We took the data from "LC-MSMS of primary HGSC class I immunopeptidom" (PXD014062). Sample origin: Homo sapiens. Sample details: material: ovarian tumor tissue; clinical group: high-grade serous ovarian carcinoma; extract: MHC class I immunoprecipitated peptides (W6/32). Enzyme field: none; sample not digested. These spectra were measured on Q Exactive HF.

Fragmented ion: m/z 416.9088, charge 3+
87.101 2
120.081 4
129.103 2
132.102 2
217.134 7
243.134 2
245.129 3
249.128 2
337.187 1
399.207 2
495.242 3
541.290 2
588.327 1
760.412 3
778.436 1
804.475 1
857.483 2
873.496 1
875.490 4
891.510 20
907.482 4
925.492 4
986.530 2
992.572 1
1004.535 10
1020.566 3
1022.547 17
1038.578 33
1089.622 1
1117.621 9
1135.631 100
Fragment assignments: 1135.631: y9, 1038.578: y8, 891.510: y7, 1117.621: b9, 217.134: internal-PF-CO, 120.081: F immonium, 245.129: internal-PF, 1020.566: y8-H2O, 132.102: y1, 243.134: y2-H2O, 804.475: y6, 1089.622: a9, 873.496: y7-H2O
Possible peptides:
  IPFSKRKMEL: 0.99
PTMs: none
Formula: C57H97N15O14S
Monoisotopic mass: 1247.7060 Da
Precursor mass error: -1.2 ppm
Intensity explained: 74%
Bond coverage: 5 of 9
Organism: Homo sapiens
Precursor neutral mass: 1247.705 Da